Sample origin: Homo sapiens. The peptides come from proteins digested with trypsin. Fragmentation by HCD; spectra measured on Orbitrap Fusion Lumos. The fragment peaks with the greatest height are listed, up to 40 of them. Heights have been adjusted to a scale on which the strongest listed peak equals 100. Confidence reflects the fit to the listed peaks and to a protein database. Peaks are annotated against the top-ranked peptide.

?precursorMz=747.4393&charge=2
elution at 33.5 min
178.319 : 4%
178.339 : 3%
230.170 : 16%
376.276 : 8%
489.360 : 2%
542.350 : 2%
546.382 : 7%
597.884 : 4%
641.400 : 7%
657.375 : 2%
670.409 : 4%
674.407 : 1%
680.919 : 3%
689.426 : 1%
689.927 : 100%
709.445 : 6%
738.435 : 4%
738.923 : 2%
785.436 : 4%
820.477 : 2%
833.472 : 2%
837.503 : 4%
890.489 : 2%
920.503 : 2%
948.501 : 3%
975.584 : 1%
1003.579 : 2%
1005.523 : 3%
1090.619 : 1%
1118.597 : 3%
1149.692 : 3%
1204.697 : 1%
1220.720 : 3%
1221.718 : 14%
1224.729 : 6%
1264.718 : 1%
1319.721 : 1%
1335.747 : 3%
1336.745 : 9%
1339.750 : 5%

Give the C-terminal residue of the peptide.
Lysine, symbol K.

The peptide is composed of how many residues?
It has 9 residues.

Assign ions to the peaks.
376.276 y1 +K[TMT6plex] | 489.360 y2 +L | 546.382 y3 +G | 709.445 y4 +Y | 837.503 y5 +Q | 597.884 y6^2+ +K[TMT6plex] | 641.400 y7^2+ +S | 689.927 y8^2+ +P | 657.375 b4 | 785.436 b5 +Q | 948.501 b6 +Y | 1005.523 b7 +G | 1118.597 b8 +L | 820.477 y5-17 | 680.919 y8-18^2+ | 920.503 a6 | 738.435 precursor-18^2+ | 738.923 precursor-17^2+ | 542.350 int. PSK[TMT6plex] | 670.409 int. PSK[TMT6plex]Q | 833.472 int. PSK[TMT6plex]QY | 890.489 int. PSK[TMT6plex]QYG | 230.170 cleaved tag

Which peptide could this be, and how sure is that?
DPSK[TMT6plex]QYGLK[TMT6plex] [high]